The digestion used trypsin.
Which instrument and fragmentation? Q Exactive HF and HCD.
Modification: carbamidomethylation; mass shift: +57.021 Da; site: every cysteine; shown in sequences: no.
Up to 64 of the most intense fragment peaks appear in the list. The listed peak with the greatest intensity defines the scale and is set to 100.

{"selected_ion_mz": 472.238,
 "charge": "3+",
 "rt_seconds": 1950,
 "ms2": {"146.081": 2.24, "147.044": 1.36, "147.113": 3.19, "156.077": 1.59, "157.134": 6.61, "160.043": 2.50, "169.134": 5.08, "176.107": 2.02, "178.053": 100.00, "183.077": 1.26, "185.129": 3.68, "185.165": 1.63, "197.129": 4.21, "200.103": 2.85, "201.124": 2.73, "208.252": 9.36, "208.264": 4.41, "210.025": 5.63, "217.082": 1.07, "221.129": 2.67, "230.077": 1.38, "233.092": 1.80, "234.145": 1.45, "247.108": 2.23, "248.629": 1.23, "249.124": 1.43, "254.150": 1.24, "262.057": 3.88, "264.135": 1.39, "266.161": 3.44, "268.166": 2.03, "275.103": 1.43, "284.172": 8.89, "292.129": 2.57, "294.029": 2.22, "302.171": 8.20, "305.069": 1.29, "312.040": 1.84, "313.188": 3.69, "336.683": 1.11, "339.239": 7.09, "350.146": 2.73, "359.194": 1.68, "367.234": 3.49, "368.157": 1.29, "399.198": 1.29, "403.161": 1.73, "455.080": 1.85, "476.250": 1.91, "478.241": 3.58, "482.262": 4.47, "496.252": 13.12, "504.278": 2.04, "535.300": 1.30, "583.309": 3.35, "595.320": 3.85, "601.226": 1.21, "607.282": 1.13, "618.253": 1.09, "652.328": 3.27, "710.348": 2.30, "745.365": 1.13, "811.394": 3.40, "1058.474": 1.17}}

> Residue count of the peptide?
The peptide has 12 residues.

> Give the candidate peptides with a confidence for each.
- LAQYQTDVPDHK - confident

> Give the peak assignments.
mz,ion
147.113,y1
284.172,y2
399.198,y3
200.103,y3++
496.252,y4
248.629,y4++
595.320,y5
710.348,y6
811.394,y7
185.129,b2
313.188,b3
476.250,b4
266.161,y2-H2O
478.241,y4-H2O
607.282,y10-NH3++
157.134,a2
350.146,internal-PDH

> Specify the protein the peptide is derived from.
Complement C3 (C3, P01027), residues 1279 to 1290.

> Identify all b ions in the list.
b2, b3 and b4.

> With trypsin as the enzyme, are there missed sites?
No, none.

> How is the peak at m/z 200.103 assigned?
m/z: 200.103 | Ion: y3++ | Description: the last 3 residues (DHK), charge 2+